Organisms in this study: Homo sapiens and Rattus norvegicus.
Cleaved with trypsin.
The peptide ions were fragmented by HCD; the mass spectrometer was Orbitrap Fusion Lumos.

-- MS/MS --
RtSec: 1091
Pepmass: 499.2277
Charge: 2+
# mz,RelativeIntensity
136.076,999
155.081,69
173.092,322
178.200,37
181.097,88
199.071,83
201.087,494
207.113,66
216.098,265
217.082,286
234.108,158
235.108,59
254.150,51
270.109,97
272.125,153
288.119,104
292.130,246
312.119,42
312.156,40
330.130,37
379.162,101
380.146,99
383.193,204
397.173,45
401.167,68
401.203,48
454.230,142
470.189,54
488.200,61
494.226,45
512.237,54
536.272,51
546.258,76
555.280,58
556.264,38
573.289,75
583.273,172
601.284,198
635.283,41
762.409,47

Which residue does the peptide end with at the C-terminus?
S, serine.

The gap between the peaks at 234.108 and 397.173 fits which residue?
The observed gap, 163.065, agrees with the residue mass of tyrosine (Y), 163.063.

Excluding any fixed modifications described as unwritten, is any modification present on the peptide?
No.

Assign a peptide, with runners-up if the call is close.
AEAESLYQS (prob. 99%)

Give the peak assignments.
136.076 immonium Y, 201.087 b2, 173.092 a2, 217.082 y2-NH3, 216.098 y2-H2O, 292.130 int(YQ), 601.284 b6, 583.273 b6-H2O, 234.108 y2, 272.125 b3, 288.119 int(AES), 379.162 y3-H2O, 380.146 y3-NH3, 270.109 int(AES-H2O), 573.289 a6, 401.167 b4, 488.200 b5, 470.189 b5-H2O, 401.203 int(AESL), 397.173 y3, 312.119 int(EAE-H2O), 330.130 int(EAE)

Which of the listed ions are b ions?
b2, b3, b4, b5 and b6.

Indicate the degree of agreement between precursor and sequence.
theoretical_mz=499.2273; error=+0.8 ppm.